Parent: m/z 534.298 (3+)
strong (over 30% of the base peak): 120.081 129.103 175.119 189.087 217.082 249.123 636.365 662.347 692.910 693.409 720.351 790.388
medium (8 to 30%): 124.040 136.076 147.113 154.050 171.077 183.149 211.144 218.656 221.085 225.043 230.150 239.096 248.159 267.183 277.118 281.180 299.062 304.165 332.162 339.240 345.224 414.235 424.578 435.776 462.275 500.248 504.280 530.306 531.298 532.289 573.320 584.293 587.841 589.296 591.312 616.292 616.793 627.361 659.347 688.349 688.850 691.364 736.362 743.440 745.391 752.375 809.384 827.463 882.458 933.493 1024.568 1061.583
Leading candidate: SELPLKELGKEETK
Confidence in the match: high, 99%
Theoretical neutral mass: 1599.8720 Da | Matched intensity: 37% | Cleavages seen: 8 of 13 | Protein match: Zinc finger protein 608 (ZNF608, Q9ULD9) | Residues: 1131-1144 | Organism: Homo sapiens | Neutral mass: 1599.872 Da | Order not shown by the fragments: S1-E2, E7-L8, G9-E12
Peak annotations: 129.103: y1-H2O, 147.113: y1, 189.087: a2, 217.082: b2, 230.150: y2-H2O, 248.159: y2, 339.240: int(PLK), 424.578: y11+++, 462.275: y12+++, 531.298: y9++, 587.841: y10++, 627.361: y11-H2O++, 636.365: y11++, 691.364: y6, 692.910: y12++, 693.409: y12++ isotope, 933.493: y8, 1061.583: y9

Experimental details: The sample was obtained from Homo sapiens. Sample details: strain: COLO320. Enzyme: trypsin. The fragments were produced by HCD.